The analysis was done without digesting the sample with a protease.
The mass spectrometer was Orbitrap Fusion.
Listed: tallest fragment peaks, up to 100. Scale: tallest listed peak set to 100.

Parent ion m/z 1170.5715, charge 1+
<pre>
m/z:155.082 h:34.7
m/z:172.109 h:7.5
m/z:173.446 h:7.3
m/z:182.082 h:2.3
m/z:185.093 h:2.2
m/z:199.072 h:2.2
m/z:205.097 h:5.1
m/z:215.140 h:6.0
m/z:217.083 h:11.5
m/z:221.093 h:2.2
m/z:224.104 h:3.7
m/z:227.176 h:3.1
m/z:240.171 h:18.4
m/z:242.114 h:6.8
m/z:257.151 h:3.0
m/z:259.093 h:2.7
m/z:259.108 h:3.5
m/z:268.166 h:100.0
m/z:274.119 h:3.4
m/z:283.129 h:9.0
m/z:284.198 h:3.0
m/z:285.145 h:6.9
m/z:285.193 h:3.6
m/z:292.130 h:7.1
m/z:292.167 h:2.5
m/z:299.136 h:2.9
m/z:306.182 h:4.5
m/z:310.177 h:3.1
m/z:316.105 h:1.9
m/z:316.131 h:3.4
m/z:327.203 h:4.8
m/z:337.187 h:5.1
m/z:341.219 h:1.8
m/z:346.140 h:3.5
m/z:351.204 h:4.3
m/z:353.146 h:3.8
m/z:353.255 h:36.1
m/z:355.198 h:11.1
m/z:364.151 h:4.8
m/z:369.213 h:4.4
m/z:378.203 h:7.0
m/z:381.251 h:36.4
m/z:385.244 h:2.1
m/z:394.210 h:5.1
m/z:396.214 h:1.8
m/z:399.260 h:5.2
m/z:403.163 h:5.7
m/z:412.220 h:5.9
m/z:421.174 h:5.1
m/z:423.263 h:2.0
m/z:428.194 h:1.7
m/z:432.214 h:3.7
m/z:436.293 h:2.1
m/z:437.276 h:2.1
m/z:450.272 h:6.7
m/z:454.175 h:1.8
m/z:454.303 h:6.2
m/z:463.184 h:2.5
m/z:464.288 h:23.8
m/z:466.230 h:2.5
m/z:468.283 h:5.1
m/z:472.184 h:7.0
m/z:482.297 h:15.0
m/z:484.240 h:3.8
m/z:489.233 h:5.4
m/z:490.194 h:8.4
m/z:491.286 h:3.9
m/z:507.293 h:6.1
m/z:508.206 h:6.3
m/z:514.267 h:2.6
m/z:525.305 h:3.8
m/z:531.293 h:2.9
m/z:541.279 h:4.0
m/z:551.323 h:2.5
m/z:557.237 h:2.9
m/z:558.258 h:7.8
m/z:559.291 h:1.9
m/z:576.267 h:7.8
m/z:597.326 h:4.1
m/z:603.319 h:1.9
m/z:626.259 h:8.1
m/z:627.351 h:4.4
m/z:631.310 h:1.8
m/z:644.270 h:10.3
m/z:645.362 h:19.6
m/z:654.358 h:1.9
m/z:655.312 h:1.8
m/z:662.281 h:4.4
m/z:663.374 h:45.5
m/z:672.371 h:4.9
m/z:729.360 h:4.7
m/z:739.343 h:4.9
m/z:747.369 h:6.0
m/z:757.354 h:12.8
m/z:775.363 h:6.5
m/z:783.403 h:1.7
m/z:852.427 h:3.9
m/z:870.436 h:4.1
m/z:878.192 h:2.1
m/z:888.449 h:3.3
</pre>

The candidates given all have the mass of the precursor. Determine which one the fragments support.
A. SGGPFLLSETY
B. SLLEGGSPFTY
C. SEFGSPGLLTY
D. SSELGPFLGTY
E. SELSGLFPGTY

C
Matched b and y ions by option: 6 for A, 3 for B, 11 for C, 3 for D and 4 for E.

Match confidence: 99%
Fragment assignments:
- 182.082: y1+
- 217.083: b2+
- 224.104: int GSP-H2O
- 242.114: int GSP
- 268.166: int PGL
- 274.119: int FGS-H2O
- 283.129: y2+
- 284.198: int GLL
- 292.130: int FGS
- 299.136: int GSPG
- 355.198: int SPGL
- 364.151: b3+
- 378.203: y3-H2O+
- 381.251: int PGLL
- 385.244: int GLLT
- 396.214: y3+
- 421.174: b4+
- 482.297: int PGLLT
- 490.194: b5-H2O+
- 491.286: y4-H2O+
- 508.206: b5+
- 644.270: b7-H2O+
- 645.362: y6-H2O+
- 662.281: b7+
- 663.374: y6+
- 747.369: a8+
- 757.354: b8-H2O+
- 775.363: b8+
- 870.436: b9-H2O+
- 888.449: b9+